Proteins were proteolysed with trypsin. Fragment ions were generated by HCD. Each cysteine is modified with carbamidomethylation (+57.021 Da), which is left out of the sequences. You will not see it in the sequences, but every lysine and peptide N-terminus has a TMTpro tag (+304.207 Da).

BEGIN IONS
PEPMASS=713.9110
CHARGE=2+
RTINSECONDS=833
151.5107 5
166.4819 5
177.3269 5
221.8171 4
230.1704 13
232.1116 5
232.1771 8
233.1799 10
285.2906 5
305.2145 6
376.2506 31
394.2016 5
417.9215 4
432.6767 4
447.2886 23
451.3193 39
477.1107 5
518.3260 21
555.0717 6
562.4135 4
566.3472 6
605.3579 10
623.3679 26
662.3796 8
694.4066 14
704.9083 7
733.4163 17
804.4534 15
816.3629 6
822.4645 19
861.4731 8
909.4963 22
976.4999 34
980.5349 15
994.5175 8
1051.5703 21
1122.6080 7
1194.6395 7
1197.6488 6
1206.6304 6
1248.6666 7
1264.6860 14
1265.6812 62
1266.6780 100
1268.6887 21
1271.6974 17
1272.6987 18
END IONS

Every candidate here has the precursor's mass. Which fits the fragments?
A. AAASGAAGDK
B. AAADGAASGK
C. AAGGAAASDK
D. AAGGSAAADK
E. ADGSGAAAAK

A fits best. Matched b and y ions stand at 17 for A, 8 for B, 8 for C, 8 for D and 4 for E.

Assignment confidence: 0.99
Fragment annotation:
m/z 305.2145: cleaved tag
m/z 376.2506: b1
m/z 447.2886: b2
m/z 451.3193: y1
m/z 518.3260: b3
m/z 566.3472: y2
m/z 605.3579: b4
m/z 623.3679: y3
m/z 662.3796: b5
m/z 694.4066: y4
m/z 704.9083: precursor-18^2
m/z 733.4163: b6
m/z 804.4534: b7
m/z 822.4645: y6
m/z 861.4731: b8
m/z 909.4963: y7
m/z 976.4999: b9
m/z 980.5349: y8
m/z 1051.5703: y9